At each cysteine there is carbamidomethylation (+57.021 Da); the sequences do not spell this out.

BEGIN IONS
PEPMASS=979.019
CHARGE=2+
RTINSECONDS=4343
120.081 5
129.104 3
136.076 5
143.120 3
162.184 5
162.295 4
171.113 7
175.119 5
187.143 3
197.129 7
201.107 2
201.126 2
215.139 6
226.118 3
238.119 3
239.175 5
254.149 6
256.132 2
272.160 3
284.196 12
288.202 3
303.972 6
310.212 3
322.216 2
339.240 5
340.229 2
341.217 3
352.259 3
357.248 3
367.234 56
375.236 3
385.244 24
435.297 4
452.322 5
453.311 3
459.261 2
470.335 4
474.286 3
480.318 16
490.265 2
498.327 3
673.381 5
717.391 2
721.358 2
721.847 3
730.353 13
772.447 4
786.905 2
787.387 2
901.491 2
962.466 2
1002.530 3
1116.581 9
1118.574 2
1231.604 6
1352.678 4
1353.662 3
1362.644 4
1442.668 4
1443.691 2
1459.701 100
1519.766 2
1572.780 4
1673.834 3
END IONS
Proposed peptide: GLLTIPMDNTEVAQWLR (very high)
PTMs: none | Chemical formula: C87H141N23O26S | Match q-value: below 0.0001 | Protein match: Golgi-specific brefeldin A-resistance guanine nucleotide exchange factor 1 (GBF1, Q92538) | Organism: Homo sapiens
Matched peaks: 175.119 y1, 288.202 y2, 474.286 y3, 673.381 y5, 772.447 y6, 901.491 y7, 1002.530 y8, 1116.581 y9, 1231.604 y10, 1362.644 y11, 1459.701 y12, 730.353 y12^2, 1572.780 y13, 786.905 y13^2, 1673.834 y14, 171.113 b2, 284.196 b3, 385.244 b4, 498.327 b5, 1442.668 y12-NH3, 721.358 y12-H2O^2, 721.847 y12-NH3^2, 367.234 b4-H2O, 480.318 b5-H2O, 143.120 a2, 357.248 a4, 470.335 a5, 187.143 int LT-CO, 197.129 int LT-H2O, 215.139 int LT

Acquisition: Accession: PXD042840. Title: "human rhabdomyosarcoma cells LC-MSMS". The analysed material came from Homo sapiens. Recorded for this sample: strain: RD cell line; EV-A71 strain H; material: cells; medium: DMEM with 2% FBS; treatment: EV-A71 infection + vehicle (PBS); dose: MOI 0.01; time: 24 h. Protease: trypsin. Instrument: Q Exactive HF; fragmentation: HCD.